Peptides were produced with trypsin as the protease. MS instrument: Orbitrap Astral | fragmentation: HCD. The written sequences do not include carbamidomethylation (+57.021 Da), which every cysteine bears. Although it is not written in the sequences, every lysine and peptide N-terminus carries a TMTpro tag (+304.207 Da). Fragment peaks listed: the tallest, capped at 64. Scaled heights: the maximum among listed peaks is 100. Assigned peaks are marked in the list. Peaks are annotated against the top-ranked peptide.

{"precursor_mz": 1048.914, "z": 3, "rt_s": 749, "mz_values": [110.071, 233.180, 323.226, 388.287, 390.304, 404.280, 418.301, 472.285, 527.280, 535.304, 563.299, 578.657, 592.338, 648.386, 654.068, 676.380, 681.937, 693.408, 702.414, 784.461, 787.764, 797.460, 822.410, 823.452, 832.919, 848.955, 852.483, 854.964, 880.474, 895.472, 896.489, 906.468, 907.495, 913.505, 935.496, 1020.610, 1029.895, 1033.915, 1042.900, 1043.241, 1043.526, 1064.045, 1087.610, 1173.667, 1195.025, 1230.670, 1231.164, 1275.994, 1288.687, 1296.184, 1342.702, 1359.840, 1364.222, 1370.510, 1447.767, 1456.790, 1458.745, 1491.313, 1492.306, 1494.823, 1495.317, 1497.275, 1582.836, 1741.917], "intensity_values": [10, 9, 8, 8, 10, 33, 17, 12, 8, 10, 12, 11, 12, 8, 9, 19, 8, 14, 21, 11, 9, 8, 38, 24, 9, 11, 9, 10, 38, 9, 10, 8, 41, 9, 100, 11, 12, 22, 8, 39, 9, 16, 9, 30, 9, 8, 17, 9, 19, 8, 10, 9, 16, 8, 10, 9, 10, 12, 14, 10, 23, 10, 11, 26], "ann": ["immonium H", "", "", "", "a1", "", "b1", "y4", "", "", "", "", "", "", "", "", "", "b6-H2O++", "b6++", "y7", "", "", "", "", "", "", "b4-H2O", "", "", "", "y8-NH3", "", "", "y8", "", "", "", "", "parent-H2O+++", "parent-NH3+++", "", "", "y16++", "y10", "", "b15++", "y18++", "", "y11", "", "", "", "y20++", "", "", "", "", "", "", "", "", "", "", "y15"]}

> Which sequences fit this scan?
1. LHEWTKPENLDFIEVNVSLPR - confident

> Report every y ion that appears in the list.
y4, y7, y8, y10, y11, y15, y16, y18 and y20.

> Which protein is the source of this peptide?
Leukocyte elastase inhibitor (SERPINB1, P30740), residues 255 to 275.

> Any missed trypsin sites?
No site was missed.